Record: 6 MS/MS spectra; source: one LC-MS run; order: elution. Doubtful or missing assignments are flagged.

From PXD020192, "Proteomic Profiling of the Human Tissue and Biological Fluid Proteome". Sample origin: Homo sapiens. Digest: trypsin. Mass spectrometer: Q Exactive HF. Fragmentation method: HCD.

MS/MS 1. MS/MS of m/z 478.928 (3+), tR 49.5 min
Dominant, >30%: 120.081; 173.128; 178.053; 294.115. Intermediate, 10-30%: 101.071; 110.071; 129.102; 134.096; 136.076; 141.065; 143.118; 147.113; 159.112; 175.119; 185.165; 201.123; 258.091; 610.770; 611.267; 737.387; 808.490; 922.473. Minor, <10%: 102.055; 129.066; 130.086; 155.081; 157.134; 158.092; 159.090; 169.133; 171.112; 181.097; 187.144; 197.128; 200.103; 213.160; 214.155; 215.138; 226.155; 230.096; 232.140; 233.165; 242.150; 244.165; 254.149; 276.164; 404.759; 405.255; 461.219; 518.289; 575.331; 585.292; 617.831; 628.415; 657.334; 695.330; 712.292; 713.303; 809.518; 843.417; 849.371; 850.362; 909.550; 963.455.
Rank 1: SLAGALNAGFKETR (0.85); another sequence or form (0.15)
Cleavages seen: 6 of 13
Identified fragments: [(102.06, "imm. E"), (120.08, "imm. F"), (158.09, "y1-NH3+"), (173.13, "a2+"), (175.12, "y1+"), (200.10, "int(AGA)"), (201.12, "b2+"), (242.15, "int(LAG)"), (244.17, "a3+"), (254.15, "b3-H2O+"), (276.16, "y2+"), (518.29, "y9++"), (617.83, "y12++"), (737.39, "y6+"), (922.47, "y8+")]

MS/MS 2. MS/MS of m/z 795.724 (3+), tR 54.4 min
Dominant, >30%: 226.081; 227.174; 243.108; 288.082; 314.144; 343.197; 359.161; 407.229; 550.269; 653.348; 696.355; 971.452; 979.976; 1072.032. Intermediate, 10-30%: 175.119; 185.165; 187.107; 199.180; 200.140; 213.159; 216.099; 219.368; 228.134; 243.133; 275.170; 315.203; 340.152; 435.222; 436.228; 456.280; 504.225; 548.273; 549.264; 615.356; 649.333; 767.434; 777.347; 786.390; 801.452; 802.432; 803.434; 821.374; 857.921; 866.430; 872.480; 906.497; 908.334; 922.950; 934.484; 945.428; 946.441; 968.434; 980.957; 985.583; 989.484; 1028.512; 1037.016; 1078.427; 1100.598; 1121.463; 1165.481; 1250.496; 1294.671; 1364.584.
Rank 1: NQALNTD(cam)NYGHDLASVQALQR (0.35); NQALNTDNYGH(cam)DLASVQALQR (0.35); another sequence or form (0.30)
The fragments leave the site open.
Identified fragments (best match): [(175.12, "y1+"), (226.08, "b2-NH3+"), (243.11, "b2+"), (314.14, "b3+"), (615.36, "y5+"), (786.39, "y14++"), (801.45, "y7+"), (872.48, "y8+"), (922.95, "y16++"), (971.45, "y17-NH3++"), (979.98, "y17++"), (985.58, "y9+"), (1072.03, "y19++"), (1100.60, "y10+"), (1294.67, "y12+")]

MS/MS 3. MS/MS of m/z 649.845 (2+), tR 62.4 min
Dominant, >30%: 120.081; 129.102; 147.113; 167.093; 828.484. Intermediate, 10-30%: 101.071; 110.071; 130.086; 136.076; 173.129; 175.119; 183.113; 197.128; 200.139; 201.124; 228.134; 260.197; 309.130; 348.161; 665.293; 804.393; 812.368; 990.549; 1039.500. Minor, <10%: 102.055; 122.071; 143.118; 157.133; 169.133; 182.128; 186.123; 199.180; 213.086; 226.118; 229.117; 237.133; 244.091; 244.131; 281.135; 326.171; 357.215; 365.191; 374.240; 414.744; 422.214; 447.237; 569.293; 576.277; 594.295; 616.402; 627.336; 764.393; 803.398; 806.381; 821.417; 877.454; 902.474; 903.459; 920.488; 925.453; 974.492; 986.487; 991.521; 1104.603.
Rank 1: (cam)-HNLQDFINIK (0.60); H(cam)NLQDFINIK (0.25)
The fragments leave the site open.
Identified fragments (best match): [(101.07, "imm. Q"), (110.07, "imm. H"), (120.08, "imm. F"), (129.10, "y1-H2O+"), (130.09, "y1-NH3+"), (147.11, "y1+"), (167.09, "a1+"), (260.20, "y2+"), (281.14, "a2+"), (309.13, "b2+"), (357.22, "y3-NH3+"), (374.24, "y3+"), (422.21, "b3+"), (665.29, "b5+"), (812.37, "b6+"), (925.45, "b7+"), (1039.50, "b8+"), (1104.60, "y9+")]

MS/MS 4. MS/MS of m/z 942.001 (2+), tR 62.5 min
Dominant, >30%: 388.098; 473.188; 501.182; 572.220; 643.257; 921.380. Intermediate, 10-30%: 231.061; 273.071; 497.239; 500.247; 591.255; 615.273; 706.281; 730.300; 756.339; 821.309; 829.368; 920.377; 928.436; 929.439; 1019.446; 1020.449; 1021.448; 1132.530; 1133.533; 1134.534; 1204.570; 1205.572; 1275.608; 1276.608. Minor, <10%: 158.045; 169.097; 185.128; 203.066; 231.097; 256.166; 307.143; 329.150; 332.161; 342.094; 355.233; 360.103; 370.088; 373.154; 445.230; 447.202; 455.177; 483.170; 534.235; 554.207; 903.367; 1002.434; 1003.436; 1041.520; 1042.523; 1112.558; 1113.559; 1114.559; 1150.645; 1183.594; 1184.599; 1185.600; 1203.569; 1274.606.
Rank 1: QVAAASHFRSTILHESK as its M+1 isotope (0.60); another sequence or form (0.40)
Identified fragments: [(500.25, "y4+")]

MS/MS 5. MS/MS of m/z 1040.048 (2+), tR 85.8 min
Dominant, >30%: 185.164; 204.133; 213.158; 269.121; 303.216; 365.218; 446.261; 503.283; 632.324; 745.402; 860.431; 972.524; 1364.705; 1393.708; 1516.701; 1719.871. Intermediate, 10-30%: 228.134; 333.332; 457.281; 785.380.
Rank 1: VLFPGNSTQYNILEGLEK(cam) (0.50); VLFPGNSTQYNILEGLE(cam)K (0.20); another sequence or form (0.30)
The fragments leave the site open.
Identified fragments (best match): [(185.16, "a2+"), (204.13, "y1+"), (213.16, "b2+"), (228.13, "int(NI)"), (446.26, "y3+"), (457.28, "b4+"), (503.28, "y4+"), (632.32, "y5+"), (745.40, "y6+"), (860.43, "y15++"), (972.52, "y8+"), (1364.71, "y11+"), (1719.87, "y15+")]

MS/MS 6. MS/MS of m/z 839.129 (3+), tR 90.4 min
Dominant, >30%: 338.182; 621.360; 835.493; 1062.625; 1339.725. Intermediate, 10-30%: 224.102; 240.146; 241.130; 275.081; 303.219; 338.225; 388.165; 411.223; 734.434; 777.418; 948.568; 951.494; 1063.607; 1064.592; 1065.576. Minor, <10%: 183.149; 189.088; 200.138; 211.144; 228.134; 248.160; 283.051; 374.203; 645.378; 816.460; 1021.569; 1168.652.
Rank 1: STRGLVHQAIC(cam)NLNITLPIYTK as its M+3 isotope (0.50); STRGLVHQ(deam)AIC(cam)NLNITLPIYTK as its M+2 isotope (0.30); STRGLVHQAIC(cam)N(deam)LNITLPIYTK as its M+2 isotope (0.05)
Either deamidation, or the instrument picked a heavier isotope.
Identified fragments (best match): [(183.15, "int(LP-CO)"), (189.09, "b2+"), (200.14, "int(NL-CO)"), (211.14, "int(LP)"), (228.13, "int(NL)"), (248.16, "y2+"), (275.08, "int(C(cam)N)"), (388.17, "int(IC(cam)N)"), (411.22, "y3+"), (621.36, "y5+"), (645.38, "y11++"), (734.43, "y6+"), (835.49, "y7+"), (948.57, "y8+"), (1062.63, "y9+"), (1063.61, "b10+")]